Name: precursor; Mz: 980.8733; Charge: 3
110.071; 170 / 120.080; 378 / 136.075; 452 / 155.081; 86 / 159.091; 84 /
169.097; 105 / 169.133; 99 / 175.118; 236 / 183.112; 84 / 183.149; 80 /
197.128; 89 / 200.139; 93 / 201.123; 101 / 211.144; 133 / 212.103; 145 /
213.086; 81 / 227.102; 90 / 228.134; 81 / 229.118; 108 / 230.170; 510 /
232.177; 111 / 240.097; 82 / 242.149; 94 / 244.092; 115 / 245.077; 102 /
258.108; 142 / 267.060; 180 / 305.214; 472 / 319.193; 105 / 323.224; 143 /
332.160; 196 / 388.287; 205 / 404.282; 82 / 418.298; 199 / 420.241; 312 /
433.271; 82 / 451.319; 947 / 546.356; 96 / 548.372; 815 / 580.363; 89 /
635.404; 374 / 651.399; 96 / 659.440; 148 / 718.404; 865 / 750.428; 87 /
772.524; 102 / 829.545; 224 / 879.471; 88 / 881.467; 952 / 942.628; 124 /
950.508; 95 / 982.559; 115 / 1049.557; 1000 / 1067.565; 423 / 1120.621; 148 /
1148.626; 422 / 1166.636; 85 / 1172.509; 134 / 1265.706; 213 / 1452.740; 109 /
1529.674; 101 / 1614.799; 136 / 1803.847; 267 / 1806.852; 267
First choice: (+304.21)-DLGQYVSVVVLDEVGLAEDSPK(+304.21)
Confidence: firm, 99%
Next best: none
Mods: a TMTpro tag on the N-terminus and a TMTpro tag on K22; Molecular formula: C119[13C]14H216N26[15N]4O43; Error: -0.3 ppm; Backbone bonds with an ion: 13 of 21; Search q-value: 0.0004; Protein match: E3 ubiquitin-protein ligase RNF213 (Rnf213, E9Q555); Location: 2794-2815; Organism: Mus musculus; Residues the ladder does not order: L2-Q4, V6-S7, V10-V14, G15-L16
Marked peaks:
m/z 1049.557: b_7-H2O
m/z 881.467: b_5
m/z 451.319: y_1
m/z 718.404: b_4
m/z 548.372: y_2
m/z 305.214: intact tag
m/z 136.075: imm Y
m/z 1067.565: b_7
m/z 1148.626: b_8-H2O
m/z 635.404: y_3
m/z 420.241: b_1
m/z 1265.706: b_9
m/z 1120.621: y_8
m/z 229.118: int. LD
m/z 245.077: int. DE
m/z 201.123: int. LD-CO
m/z 950.508: y_6
m/z 242.149: int. GLA
m/z 879.471: y_5
m/z 750.428: y_4
m/z 1166.636: b_8

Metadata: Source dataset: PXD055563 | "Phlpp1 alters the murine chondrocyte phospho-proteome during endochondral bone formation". Sample: Mus musculus. Conditions of this sample: material: chondrocytes; extract: total protein (unenriched); fraction: 01. Proteins were subjected to digestion with trypsin. Instrument | Orbitrap Fusion Lumos.